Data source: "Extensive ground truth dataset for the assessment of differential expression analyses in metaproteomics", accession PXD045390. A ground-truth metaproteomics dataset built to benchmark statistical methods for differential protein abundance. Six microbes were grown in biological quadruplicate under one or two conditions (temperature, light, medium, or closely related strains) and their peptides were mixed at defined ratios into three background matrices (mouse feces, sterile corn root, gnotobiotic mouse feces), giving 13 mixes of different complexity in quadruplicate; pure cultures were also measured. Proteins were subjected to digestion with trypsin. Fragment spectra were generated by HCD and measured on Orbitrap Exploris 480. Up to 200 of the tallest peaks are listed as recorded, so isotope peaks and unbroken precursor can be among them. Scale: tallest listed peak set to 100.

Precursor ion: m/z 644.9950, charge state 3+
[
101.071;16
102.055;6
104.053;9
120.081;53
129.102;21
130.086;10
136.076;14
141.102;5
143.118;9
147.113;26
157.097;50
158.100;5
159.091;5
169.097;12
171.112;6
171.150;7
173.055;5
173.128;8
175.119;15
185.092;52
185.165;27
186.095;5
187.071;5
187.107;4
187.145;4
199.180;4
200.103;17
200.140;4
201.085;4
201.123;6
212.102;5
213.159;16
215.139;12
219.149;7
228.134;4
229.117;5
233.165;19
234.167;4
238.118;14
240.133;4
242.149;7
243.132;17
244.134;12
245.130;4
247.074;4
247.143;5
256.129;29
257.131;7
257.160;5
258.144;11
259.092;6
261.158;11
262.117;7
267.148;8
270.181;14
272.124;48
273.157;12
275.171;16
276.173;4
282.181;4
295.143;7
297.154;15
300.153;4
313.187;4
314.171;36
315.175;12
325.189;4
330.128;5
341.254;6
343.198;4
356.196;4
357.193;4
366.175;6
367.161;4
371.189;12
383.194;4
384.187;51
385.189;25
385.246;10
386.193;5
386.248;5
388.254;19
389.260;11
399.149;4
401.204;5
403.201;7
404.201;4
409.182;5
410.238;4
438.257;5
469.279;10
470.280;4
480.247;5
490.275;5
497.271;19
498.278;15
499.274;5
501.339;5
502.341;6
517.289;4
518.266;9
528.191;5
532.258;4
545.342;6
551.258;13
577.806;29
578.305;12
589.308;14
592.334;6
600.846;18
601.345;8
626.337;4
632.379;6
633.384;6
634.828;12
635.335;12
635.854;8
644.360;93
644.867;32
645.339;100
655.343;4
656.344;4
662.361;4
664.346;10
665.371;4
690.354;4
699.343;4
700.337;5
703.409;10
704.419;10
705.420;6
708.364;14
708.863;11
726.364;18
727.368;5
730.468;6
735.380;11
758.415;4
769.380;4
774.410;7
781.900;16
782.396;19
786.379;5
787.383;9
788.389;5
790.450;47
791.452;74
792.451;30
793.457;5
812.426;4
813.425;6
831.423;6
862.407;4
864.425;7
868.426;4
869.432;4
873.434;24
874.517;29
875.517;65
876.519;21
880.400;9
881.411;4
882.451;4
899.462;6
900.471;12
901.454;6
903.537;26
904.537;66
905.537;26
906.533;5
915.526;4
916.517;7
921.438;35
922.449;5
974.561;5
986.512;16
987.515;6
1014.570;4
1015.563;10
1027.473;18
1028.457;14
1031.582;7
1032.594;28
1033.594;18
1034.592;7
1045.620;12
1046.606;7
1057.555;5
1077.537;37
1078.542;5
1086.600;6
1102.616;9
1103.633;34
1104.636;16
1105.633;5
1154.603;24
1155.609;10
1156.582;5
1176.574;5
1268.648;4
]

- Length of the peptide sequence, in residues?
  Residues: 18.

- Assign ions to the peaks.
  175.119 [y1 +R], 589.308 [y6], 726.364 [y7 +H], 873.434 [y8 +F], 986.512 [y9 +L], 1057.555 [y10 +A], 1154.603 [y11 +P], 577.806 [y11++], 1268.648 [y12 +N], 634.828 [y12++], 781.900 [y14++ +FF], 831.423 [y15++ +V], 173.055 [b2 +GD], 272.124 [b3 +V], 371.189 [b4 +V], 518.266 [b5 +F], 708.364 [b13++], 699.343 [b13-H2O++], 343.198 [a4], 120.081 [immonium F], 578.305 [y11++ isotope], 635.335 [y12++ isotope], 708.863 [b13++ isotope], 727.368 [y7 isotope], 782.396 [y14++ isotope], 987.515 [y9 isotope], 1155.609 [y11 isotope]

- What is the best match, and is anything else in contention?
  GDVVFFNPALFHAAGTNR
Assignment confidence: 98%

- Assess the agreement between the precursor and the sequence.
  m/z calculated: 644.9954. Resulting error: -0.5 ppm.

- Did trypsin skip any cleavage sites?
  Count: 0.

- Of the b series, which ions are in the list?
  b2, b3, b4, b5 and b13.

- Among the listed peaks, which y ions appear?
  y1, y6, y7, y8, y9, y10, y11, y12, y14 and y15.